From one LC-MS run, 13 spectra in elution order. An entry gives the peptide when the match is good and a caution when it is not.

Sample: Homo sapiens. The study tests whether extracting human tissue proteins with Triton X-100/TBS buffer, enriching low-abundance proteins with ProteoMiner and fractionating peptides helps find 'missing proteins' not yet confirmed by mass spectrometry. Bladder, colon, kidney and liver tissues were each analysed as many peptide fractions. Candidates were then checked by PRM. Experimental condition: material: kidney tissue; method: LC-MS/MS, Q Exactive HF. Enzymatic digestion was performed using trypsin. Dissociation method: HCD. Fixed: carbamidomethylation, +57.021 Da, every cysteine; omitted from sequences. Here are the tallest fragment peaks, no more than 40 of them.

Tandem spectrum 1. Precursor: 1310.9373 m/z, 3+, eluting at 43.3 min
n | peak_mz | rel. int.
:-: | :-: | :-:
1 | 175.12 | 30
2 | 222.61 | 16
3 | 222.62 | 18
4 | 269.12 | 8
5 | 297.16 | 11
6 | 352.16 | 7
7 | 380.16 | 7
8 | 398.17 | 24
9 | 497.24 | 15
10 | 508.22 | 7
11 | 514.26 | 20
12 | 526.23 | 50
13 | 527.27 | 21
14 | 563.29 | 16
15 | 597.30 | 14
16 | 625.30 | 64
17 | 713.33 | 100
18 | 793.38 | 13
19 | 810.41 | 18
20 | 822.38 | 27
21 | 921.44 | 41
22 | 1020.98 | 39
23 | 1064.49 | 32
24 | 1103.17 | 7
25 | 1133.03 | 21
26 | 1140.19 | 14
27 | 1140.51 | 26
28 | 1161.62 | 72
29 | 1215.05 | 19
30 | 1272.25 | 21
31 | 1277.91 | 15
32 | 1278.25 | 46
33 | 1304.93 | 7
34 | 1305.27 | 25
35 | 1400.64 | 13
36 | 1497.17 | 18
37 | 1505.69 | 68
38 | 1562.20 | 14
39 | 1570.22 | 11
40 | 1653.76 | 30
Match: VPGGGEQPAQPNGWQYHSPSRPGSTAFPSQDGETGGHR [90%]
Modifications: none
Matched intensity: 70%
Bond coverage: 12 of 37
Fragment assignments:
* 175.12 = y1+
* 527.27 = y5+
* 713.33 = y7+
* 1140.51 = y11+
* 1020.98 = y20++
* 1064.49 = y21++
* 1133.03 = y22++
* 1505.69 = y28++
* 1653.76 = y31++
* 1277.91 = y37+++
* 497.24 = b6+
* 625.30 = b7+
* 793.38 = b9+
* 921.44 = b10+
* 1497.17 = y28-NH3++
* 597.30 = a7+
* 1304.93 = precursor-H2O+++
* 1305.27 = precursor-NH3+++
* 269.12 = int PNG
* 297.16 = int QPA
* 398.17 = int PGGGE
* 526.23 = int PGGGEQ
* 1278.25 = y37+++ isotope

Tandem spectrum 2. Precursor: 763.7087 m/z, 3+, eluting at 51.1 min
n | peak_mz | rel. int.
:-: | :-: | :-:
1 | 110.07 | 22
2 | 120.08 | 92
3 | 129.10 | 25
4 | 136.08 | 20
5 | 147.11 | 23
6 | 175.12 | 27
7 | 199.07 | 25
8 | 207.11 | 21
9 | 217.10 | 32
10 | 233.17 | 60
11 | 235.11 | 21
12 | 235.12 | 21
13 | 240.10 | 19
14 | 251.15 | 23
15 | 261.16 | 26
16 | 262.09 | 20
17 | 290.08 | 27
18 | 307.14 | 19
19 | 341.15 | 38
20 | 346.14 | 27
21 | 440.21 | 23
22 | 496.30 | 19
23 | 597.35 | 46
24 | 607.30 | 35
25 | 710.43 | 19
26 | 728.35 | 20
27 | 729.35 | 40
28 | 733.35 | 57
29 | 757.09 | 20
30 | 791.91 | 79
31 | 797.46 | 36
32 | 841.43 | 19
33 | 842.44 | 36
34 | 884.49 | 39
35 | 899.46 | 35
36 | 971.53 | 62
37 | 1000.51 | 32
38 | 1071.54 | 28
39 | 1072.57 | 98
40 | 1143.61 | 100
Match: FSEQGGTPQ[+0.9840]NVATSSSLTAHLR [50%]; or FSEQGGTPQN[+0.9840]VATSSSLTAHLR [50%]
Fragment assignments (top candidate):
* 175.12 = y1+
* 496.30 = y4+
* 597.35 = y5+
* 710.43 = y6+
* 797.46 = y7+
* 884.49 = y8+
* 971.53 = y9+
* 1072.57 = y10+
* 1143.61 = y11+
* 791.91 = y15++
* 842.44 = y16++
* 899.46 = y18++
* 235.11 = b2+
* 217.10 = b2-H2O+
* 346.14 = b3-H2O+
* 207.11 = a2+
* 251.15 = int HL
* 341.15 = int PQ[+0.9840]N
* 440.21 = int PQ[+0.9840]NV
* 110.07 = Imm-H
* 120.08 = Imm-F

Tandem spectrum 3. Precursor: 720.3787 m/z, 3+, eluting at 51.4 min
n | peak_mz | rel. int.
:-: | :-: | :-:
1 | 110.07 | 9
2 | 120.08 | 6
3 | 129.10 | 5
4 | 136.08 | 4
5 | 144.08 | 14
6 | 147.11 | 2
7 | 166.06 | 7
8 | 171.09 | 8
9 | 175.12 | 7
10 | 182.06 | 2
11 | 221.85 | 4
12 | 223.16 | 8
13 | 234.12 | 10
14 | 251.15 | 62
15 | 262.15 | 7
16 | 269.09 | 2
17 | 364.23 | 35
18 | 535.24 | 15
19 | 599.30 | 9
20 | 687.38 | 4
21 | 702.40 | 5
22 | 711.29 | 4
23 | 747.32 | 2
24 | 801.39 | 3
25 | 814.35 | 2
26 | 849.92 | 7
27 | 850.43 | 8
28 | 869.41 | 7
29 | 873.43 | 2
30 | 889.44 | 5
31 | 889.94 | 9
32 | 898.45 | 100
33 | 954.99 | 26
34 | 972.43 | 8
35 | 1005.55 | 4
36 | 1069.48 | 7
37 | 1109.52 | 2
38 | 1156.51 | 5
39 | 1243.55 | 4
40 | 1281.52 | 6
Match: LHIPPALTENDRDSQSPLR [90%]
Modifications: none
Matched intensity: 67%
Bond coverage: 6 of 18
Fragment assignments:
* 175.12 = y1+
* 687.38 = y6+
* 801.39 = y14++
* 849.92 = y15++
* 898.45 = y16++
* 599.30 = y16+++
* 954.99 = y17++
* 251.15 = b2+
* 364.23 = b3+
* 889.44 = y16-H2O++
* 889.94 = y16-NH3++
* 223.16 = a2+
* 110.07 = Imm-H
* 850.43 = y15++ isotope

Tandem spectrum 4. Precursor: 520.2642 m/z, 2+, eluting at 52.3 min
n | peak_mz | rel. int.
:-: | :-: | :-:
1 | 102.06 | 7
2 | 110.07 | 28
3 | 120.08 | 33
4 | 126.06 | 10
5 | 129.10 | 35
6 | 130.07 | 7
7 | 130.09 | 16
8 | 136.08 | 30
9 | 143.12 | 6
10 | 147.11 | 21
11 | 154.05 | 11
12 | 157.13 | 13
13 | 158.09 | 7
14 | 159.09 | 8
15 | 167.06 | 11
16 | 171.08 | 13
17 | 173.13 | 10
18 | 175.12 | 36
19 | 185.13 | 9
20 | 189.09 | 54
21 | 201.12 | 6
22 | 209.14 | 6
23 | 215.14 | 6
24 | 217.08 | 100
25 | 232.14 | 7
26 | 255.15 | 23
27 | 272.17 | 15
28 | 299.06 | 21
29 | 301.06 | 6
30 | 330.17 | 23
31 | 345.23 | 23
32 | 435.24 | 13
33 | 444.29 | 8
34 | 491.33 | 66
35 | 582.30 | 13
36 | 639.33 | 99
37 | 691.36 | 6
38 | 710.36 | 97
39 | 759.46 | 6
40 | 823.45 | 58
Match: SELAGFYPR [99%]
Modifications: none
Matched intensity: 65%
Bond coverage: 7 of 8
Fragment assignments:
* 175.12 = y1+
* 272.17 = y2+
* 435.24 = y3+
* 582.30 = y4+
* 639.33 = y5+
* 710.36 = y6+
* 823.45 = y7+
* 217.08 = b2+
* 330.17 = b3+
* 158.09 = y1-NH3+
* 255.15 = y2-NH3+
* 189.09 = a2+
* 157.13 = int LA-CO
* 185.13 = int LA
* 102.06 = Imm-E
* 120.08 = Imm-F
* 136.08 = Imm-Y

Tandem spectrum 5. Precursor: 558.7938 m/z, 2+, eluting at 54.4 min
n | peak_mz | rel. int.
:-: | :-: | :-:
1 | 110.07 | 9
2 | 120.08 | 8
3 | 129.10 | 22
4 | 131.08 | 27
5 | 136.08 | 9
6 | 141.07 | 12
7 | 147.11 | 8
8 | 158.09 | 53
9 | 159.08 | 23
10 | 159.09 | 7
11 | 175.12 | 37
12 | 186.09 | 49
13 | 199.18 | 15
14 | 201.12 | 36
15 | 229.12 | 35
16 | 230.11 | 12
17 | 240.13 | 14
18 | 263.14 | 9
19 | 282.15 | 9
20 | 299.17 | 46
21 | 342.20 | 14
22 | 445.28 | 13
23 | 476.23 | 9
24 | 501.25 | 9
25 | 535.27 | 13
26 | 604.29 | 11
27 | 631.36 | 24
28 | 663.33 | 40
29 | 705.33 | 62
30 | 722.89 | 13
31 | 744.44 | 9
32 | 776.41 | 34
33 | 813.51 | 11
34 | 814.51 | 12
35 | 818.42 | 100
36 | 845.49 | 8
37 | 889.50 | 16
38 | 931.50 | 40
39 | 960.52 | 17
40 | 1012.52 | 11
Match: NAILTQWDR [85%]
Modifications: none
Matched intensity: 48%
Bond coverage: 6 of 8
Fragment assignments:
* 175.12 = y1+
* 476.23 = y3+
* 604.29 = y4+
* 705.33 = y5+
* 818.42 = y6+
* 931.50 = y7+
* 186.09 = b2+
* 299.17 = b3+
* 282.15 = b3-NH3+
* 158.09 = a2+
* 230.11 = int TQ
* 159.09 = Imm-W

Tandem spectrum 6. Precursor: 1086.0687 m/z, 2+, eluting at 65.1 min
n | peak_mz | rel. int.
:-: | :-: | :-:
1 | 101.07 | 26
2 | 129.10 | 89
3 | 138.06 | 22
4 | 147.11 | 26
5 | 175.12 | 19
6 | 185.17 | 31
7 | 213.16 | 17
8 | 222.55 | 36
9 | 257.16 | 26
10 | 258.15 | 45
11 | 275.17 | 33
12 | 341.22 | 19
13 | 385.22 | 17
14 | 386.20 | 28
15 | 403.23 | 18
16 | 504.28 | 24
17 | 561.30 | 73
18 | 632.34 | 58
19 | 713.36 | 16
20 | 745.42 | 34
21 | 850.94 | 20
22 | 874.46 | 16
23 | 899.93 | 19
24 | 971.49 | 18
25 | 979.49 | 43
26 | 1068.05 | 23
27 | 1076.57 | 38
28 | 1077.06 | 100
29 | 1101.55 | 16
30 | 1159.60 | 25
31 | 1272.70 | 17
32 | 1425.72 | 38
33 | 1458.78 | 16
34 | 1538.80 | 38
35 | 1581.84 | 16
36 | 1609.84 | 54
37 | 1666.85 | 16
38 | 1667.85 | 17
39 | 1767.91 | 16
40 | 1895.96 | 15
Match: LVQENQWLREELAGTQQK via the M+1 peak [90%]
Modifications: none
Matched intensity: 87%
Bond coverage: 14 of 17
Fragment assignments:
* 147.11 = y1+
* 275.17 = y2+
* 403.23 = y3+
* 504.28 = y4+
* 561.30 = y5+
* 632.34 = y6+
* 745.42 = y7+
* 874.46 = y8+
* 1159.60 = y10+
* 1272.70 = y11+
* 1458.78 = y12+
* 850.94 = y14++
* 979.49 = y16++
* 213.16 = b2+
* 341.22 = b3+
* 1425.72 = b11+
* 713.36 = b11++
* 1538.80 = b12+
* 1609.84 = b13+
* 1666.85 = b14+
* 1767.91 = b15+
* 1895.96 = b16+
* 129.10 = y1-H2O+
* 257.16 = y2-H2O+
* 258.15 = y2-NH3+
* 385.22 = y3-H2O+
* 386.20 = y3-NH3+
* 185.17 = a2+
* 1581.84 = a13+
* 1076.57 = precursor-H2O++
* 1077.06 = precursor-NH3++
* 101.07 = Imm-Q
* 1667.85 = b14+ isotope

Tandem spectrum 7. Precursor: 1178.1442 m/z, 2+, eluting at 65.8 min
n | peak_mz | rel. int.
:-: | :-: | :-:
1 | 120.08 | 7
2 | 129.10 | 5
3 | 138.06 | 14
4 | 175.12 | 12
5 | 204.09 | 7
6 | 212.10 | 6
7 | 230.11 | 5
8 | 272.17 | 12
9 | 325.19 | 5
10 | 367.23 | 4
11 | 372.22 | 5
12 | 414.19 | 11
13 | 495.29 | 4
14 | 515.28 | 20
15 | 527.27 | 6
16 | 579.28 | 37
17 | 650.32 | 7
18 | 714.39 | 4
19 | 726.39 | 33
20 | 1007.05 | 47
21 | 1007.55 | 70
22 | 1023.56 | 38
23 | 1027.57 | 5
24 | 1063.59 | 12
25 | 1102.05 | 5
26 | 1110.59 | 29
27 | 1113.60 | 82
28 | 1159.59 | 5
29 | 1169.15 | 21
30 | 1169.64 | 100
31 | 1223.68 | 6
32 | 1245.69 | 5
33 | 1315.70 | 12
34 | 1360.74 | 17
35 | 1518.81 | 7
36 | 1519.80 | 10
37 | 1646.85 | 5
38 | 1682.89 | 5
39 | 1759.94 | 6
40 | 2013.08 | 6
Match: QTLPGVLQGTHLSPSLPASAQPR [99%]
Modifications: none
Matched intensity: 68%
Bond coverage: 12 of 22
Fragment assignments:
* 175.12 = y1+
* 272.17 = y2+
* 726.39 = y7+
* 1023.56 = y10+
* 1110.59 = y11+
* 1223.68 = y12+
* 1360.74 = y13+
* 1518.81 = y15+
* 1646.85 = y16+
* 1759.94 = y17+
* 2013.08 = y20+
* 1007.05 = y20++
* 1063.59 = y21++
* 230.11 = b2+
* 1245.69 = b12+
* 212.10 = b2-H2O+
* 325.19 = b3-H2O+
* 1315.70 = b13-NH3+
* 1169.15 = precursor-H2O++
* 1169.64 = precursor-NH3++
* 367.23 = int LPGV
* 495.29 = int PGVLQ
* 1007.55 = y20++ isotope
* 1519.80 = y15+ isotope

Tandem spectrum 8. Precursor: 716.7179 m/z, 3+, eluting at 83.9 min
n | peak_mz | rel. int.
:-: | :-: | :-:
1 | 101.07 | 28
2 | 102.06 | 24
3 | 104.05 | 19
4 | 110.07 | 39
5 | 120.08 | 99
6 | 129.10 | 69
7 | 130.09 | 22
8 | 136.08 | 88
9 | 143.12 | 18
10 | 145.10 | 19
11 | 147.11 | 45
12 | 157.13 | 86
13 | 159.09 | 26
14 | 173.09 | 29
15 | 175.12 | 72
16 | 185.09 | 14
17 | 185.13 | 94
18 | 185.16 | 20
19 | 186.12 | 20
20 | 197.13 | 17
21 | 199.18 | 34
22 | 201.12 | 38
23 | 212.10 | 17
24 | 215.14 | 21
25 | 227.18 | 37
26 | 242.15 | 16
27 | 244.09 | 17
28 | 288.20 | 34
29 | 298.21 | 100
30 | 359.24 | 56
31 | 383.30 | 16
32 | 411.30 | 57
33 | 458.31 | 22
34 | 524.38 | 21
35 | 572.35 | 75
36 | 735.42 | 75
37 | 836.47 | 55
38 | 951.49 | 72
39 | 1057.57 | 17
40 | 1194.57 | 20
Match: AILLLQTAEDQDTYNVAIR via the M+1 peak [90%]
Modifications: none
Matched intensity: 70%
Bond coverage: 13 of 18
Fragment assignments:
* 175.12 = y1+
* 288.20 = y2+
* 359.24 = y3+
* 458.31 = y4+
* 572.35 = y5+
* 735.42 = y6+
* 836.47 = y7+
* 951.49 = y8+
* 1194.57 = y10+
* 185.13 = b2+
* 298.21 = b3+
* 411.30 = b4+
* 524.38 = b5+
* 157.13 = a2+
* 383.30 = a4+
* 145.10 = int TA-CO
* 173.09 = int TA
* 199.18 = int IL-CO
* 227.18 = int IL
* 242.15 = int LQ
* 244.09 = int DQ
* 101.07 = Imm-Q
* 102.06 = Imm-E
* 136.08 = Imm-Y

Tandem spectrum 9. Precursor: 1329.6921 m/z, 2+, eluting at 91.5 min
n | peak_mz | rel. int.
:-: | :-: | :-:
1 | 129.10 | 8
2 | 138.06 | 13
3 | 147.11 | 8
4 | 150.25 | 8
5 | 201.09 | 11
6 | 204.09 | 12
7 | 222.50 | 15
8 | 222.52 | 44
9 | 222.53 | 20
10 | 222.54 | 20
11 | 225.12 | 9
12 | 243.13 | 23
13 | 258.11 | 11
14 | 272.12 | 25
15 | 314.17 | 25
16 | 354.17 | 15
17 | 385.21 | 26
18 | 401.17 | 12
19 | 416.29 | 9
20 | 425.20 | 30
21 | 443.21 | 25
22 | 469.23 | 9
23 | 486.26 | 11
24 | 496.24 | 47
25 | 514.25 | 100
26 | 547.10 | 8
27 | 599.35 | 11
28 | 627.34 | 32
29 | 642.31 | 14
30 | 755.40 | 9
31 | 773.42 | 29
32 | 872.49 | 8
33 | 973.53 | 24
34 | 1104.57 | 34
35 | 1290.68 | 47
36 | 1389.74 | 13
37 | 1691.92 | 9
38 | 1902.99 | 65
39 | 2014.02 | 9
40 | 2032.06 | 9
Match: ELEAAIQPDTSLVSVMTVNNEIGVK via the M+1 peak [90%]
Modifications: none
Matched intensity: 76%
Bond coverage: 13 of 24
Fragment assignments:
* 147.11 = y1+
* 416.29 = y4+
* 773.42 = y7+
* 872.49 = y8+
* 973.53 = y9+
* 1104.57 = y10+
* 1290.68 = y12+
* 1389.74 = y13+
* 1902.99 = y18+
* 243.13 = b2+
* 443.21 = b4+
* 514.25 = b5+
* 627.34 = b6+
* 755.40 = b7+
* 129.10 = y1-H2O+
* 2014.02 = y19-NH3+
* 225.12 = b2-H2O+
* 354.17 = b3-H2O+
* 425.20 = b4-H2O+
* 496.24 = b5-H2O+
* 486.26 = a5+
* 201.09 = int EA
* 272.12 = int EAA
* 314.17 = int LEA
* 385.21 = int LEAA
* 401.17 = int PDTS

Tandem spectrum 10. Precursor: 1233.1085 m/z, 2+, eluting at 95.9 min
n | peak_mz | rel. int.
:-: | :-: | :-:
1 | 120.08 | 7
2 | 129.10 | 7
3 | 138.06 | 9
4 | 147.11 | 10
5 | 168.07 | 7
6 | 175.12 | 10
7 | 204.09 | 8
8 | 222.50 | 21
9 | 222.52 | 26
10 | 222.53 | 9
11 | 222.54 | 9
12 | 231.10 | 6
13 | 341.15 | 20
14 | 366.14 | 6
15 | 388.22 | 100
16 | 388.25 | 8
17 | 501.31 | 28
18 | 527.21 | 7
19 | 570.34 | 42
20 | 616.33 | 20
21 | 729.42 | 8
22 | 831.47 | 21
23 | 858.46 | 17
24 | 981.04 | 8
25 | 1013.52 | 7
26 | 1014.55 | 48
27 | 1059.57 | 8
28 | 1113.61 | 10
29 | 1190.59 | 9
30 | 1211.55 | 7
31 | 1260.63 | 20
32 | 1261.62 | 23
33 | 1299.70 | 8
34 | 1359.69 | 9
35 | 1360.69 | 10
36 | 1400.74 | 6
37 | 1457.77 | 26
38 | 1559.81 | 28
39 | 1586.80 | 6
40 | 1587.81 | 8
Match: YVGPADFQEGTWVGVELDLPSGK via the M+1 peak [90%]
Modifications: none
Matched intensity: 51%
Bond coverage: 12 of 22
Fragment assignments:
* 147.11 = y1+
* 388.22 = y4+
* 501.31 = y5+
* 616.33 = y6+
* 729.42 = y7+
* 858.46 = y8+
* 1014.55 = y10+
* 1113.61 = y11+
* 1299.70 = y12+
* 1400.74 = y13+
* 1457.77 = y14+
* 1586.80 = y15+
* 129.10 = y1-H2O+
* 341.15 = int GPAD
* 120.08 = Imm-F
* 1587.81 = y15+ isotope

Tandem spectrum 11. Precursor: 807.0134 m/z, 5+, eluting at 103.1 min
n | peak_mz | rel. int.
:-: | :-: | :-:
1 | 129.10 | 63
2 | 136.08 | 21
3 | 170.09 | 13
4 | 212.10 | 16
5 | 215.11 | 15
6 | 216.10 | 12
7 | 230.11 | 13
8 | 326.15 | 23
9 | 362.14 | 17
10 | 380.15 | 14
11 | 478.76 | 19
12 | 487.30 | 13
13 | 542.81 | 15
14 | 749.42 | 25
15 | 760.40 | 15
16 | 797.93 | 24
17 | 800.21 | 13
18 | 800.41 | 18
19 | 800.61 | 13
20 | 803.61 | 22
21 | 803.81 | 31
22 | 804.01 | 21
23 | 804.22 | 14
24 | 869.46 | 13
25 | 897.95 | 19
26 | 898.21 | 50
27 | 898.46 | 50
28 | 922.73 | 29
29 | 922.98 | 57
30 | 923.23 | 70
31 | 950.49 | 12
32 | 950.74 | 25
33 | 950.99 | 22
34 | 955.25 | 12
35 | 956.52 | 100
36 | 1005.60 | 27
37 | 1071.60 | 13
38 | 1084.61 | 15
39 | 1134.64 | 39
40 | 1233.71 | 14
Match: GGTQVDTEIEEKDEETKAFEALLSNIVKPVASDIQAR [60%]
Fragment assignments:
* 487.30 = y4+
* 760.40 = y7+
* 956.52 = y9+
* 478.76 = y9++
* 1084.61 = y10+
* 542.81 = y10++
* 749.42 = y14++
* 1071.60 = y20++
* 216.10 = b3+
* 326.15 = b4-H2O+
* 803.61 = precursor-NH3^5
* 803.81 = precursor-NH3^5 isotope
* 804.01 = precursor-NH3^5 2nd isotope
* 804.22 = precursor-NH3^5 3rd isotope

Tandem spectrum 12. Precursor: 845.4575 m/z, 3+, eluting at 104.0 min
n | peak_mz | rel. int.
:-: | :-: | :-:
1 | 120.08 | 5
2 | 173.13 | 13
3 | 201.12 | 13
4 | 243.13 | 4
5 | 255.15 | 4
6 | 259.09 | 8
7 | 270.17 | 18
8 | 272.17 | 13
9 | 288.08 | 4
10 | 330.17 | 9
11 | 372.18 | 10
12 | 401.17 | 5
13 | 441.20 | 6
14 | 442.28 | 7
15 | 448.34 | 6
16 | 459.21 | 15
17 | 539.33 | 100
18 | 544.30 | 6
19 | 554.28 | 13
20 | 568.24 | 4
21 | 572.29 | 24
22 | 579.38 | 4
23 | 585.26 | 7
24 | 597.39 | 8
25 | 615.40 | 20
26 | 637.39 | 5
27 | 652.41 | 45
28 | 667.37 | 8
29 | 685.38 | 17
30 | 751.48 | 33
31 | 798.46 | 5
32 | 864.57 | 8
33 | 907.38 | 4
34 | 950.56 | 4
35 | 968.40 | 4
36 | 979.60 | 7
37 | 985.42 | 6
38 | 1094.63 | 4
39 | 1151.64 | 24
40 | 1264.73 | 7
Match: SLEELILDNNQLGDDLVLPGLPR via the M+1 peak [90%]
Modifications: none
Matched intensity: 85%
Bond coverage: 16 of 22
Fragment assignments:
* 272.17 = y2+
* 442.28 = y4+
* 539.33 = y5+
* 270.17 = y5++
* 652.41 = y6+
* 751.48 = y7+
* 864.57 = y8+
* 979.60 = y9+
* 1094.63 = y10+
* 1151.64 = y11+
* 1264.73 = y12+
* 201.12 = b2+
* 330.17 = b3+
* 459.21 = b4+
* 572.29 = b5+
* 685.38 = b6+
* 798.46 = b7+
* 255.15 = y2-NH3+
* 441.20 = b4-H2O+
* 554.28 = b5-H2O+
* 667.37 = b6-H2O+
* 173.13 = a2+
* 544.30 = a5+
* 243.13 = int LE
* 259.09 = int EE
* 288.08 = int GDD
* 372.18 = int LEE
* 401.17 = int LGDD

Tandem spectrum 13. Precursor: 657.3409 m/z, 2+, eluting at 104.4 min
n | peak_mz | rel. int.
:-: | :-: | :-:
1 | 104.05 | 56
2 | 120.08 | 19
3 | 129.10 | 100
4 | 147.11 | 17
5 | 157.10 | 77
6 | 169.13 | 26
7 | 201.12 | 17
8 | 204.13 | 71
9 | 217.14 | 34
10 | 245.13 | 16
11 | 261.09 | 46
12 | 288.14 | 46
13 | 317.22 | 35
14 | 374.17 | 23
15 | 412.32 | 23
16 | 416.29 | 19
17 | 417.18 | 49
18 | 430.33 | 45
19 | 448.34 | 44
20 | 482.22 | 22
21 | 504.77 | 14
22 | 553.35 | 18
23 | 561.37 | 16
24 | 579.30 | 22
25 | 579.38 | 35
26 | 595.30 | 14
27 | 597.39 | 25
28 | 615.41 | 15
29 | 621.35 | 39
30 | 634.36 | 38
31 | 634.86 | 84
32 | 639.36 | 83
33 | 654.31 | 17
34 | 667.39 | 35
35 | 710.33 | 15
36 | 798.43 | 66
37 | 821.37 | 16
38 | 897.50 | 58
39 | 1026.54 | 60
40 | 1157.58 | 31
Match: [+43.0058]-LMEVMNHVLGK [99%]
Modifications: carbamylation on the N-terminus
Matched intensity: 57%
Bond coverage: 10 of 10
Fragment assignments:
* 147.11 = y1+
* 204.13 = y2+
* 317.22 = y3+
* 416.29 = y4+
* 553.35 = y5+
* 667.39 = y6+
* 798.43 = y7+
* 897.50 = y8+
* 1026.54 = y9+
* 1157.58 = y10+
* 579.30 = y10++
* 157.10 = b1+
* 288.14 = b2+
* 417.18 = b3+
* 504.77 = y9-H2O++
* 129.10 = a1+
* 261.09 = int ME
* 482.22 = int VMNH
* 104.05 = Imm-M